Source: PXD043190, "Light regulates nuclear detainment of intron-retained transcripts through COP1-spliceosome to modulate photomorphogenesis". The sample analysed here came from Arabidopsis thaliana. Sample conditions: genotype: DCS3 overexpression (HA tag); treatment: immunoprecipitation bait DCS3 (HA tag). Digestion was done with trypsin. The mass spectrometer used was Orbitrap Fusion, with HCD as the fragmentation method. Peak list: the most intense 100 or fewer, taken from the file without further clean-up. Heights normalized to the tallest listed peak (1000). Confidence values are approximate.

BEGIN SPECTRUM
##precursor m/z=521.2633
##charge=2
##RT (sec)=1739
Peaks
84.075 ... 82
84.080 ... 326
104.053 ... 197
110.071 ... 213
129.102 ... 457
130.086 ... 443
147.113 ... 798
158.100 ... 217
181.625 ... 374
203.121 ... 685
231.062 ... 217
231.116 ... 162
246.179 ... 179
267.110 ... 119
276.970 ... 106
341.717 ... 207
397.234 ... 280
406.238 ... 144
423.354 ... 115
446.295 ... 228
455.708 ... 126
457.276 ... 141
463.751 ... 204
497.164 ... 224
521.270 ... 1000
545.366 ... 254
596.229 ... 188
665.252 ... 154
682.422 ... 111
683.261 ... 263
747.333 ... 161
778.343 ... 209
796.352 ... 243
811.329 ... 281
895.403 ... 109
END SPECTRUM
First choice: N(deam)DEHVSLVK
Match confidence: 0.99
Modifications: deamidation on N1
Chemical formula: C44H72N12O17
Share of listed intensity explained: 60%
Bond coverage: 8 of 8
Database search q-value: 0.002
Precursor neutral mass: 1040.512 Da
Peak identities: {"84.080": "immonium K-NH3", "110.071": "immonium H", "129.102": "y1-H2O", "130.086": "y1-NH3", "147.113": "y1", "231.062": "b2", "246.179": "y2", "267.110": "int(EH)", "341.717": "y6^2", "397.234": "y7-H2O^2", "406.238": "y7^2", "446.295": "y4", "463.751": "y8^2", "497.164": "b4", "545.366": "y5", "596.229": "b5", "665.252": "b6-H2O", "682.422": "y6", "683.261": "b6", "778.343": "b7-H2O", "796.352": "b7", "895.403": "b8"}